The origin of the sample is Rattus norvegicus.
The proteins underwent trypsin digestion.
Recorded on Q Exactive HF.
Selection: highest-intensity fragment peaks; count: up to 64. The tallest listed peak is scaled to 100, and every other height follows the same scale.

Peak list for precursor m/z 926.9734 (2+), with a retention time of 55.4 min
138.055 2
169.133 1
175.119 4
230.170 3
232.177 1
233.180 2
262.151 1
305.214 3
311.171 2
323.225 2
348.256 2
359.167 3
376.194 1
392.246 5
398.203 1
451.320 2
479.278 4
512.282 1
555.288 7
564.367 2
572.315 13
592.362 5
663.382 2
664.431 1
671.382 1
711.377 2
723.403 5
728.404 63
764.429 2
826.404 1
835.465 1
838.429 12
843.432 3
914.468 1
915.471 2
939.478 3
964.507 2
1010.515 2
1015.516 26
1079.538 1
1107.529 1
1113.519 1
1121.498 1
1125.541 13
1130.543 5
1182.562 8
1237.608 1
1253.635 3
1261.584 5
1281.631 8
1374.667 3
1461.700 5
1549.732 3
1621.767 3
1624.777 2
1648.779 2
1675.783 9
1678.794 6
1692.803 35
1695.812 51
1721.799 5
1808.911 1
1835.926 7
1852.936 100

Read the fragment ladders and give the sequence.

The neutral mass of the precursor (m/z 926.9734, 2+) is 1851.932 Da.

Starting from water plus a proton (19.018), the y series reads from the C-terminus:
y1 175.119: +156.101 = R
y2 262.151: +87.032 = S
y3 376.194: +114.043 = N
y5 572.315: +196.121 = a gap (could be P + V, in either order)
y6 671.382: +99.067 = V
y7 728.404: +57.022 = G
y8 843.432: +115.028 = D
y9 914.468: +71.036 = A
y10 1015.516: +101.048 = T
y11 1130.543: +115.027 = D
y12 1261.584: +131.041 = M
y13 1374.667: +113.083 = L/I
y14 1461.700: +87.033 = S
What remains between the final y ion and the whole peptide (MH+)? 391.24 = S with the terminal +304.21

b series (read from the N-terminus; start 1.007, a proton):
b1 392.246: +391.239 = S with the terminal +304.21
b2 479.278: +87.032 = S
b3 592.362: +113.084 = L/I
b4 723.403: +131.041 = M
b5 838.429: +115.026 = D
b6 939.478: +101.049 = T
b7 1010.515: +71.037 = A
b8 1125.541: +115.026 = D
b9 1182.562: +57.021 = G
b10 1281.631: +99.069 = V

Reading, N- to C-terminus: (+304.21)-SSLMDTADGV<gap 196.121>NSR (unresolved stretches are given as masses). I and L are not distinguished.

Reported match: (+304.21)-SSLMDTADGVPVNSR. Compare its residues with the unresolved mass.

Gap 196.121 -> PV (196.121)
The whole peptide comes to 1851.932 Da, against 1851.932 measured.

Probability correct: 99%
Marked peaks: 1852.936 [p], 728.404 [y7], 1015.516 [y10], 1125.541 [b8], 572.315 [y5], 838.429 [b5], 1182.562 [b9], 1281.631 [b10], 555.288 [y5-17], 592.362 [b3], 1130.543 [y11], 1461.700 [y14], 1261.584 [y12], 392.246 [b1], 723.403 [b4], 479.278 [b2], 175.119 [y1], 1253.635 [a10], 305.214 [cleaved tag], 1374.667 [y13], 843.432 [y8], 359.167 [y3-17], 939.478 [b6], 311.171 [int. PVN], 1010.515 [b7], 564.367 [a3], 711.377 [y7-17], 262.151 [y2], 914.468 [y9], 826.404 [y8-17], 671.382 [y6], 1113.519 [y11-17], 376.194 [y3], 1107.529 [b8-18], 398.203 [int. PVNS]